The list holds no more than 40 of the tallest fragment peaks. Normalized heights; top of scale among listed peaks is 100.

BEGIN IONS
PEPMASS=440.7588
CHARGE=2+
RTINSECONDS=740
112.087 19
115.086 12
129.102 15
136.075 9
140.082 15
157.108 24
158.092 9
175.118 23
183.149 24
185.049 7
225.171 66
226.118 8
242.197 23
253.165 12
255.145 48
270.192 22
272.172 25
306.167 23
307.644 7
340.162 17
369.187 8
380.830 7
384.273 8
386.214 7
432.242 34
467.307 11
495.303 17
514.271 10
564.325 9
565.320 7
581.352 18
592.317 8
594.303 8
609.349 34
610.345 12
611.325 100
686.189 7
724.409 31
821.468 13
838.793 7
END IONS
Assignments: 175.118 is y1 +R; 272.172 is y2 +P; 386.214 is y3 +N; 514.271 is y4 +Q; 611.325 is y5 +P; 306.167 is y5(2+); 724.409 is y6 +I; 270.192 is b2 +RI; 495.303 is b4 +PQ; 609.349 is b5 +N; 157.108 is y1-H2O; 158.092 is y1-NH3; 255.145 is y2-NH3; 369.187 is y3-NH3; 594.303 is y5-NH3; 253.165 is b2-NH3; 592.317 is b5-NH3; 242.197 is a2; 467.307 is a4; 581.352 is a5; 432.242 is p-NH3(2+); 226.118 is internal-PQ; 340.162 is internal-PQN; 112.087 is R-NH3 immonium
Likeliest peptide: RIPQNPR
Confidence in the match: 99%
Formula: C37H65N15O10
Calculated mass: 879.5039 Da
Mass error: -0.9 ppm
Bonds covered: 6 of 6
Neutral mass: 879.503 Da

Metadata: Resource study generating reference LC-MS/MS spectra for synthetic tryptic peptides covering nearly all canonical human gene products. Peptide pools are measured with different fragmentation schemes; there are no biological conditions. Sample conditions: run type: standard. The experiment used HCD for fragmentation. The peptides are synthetic standards.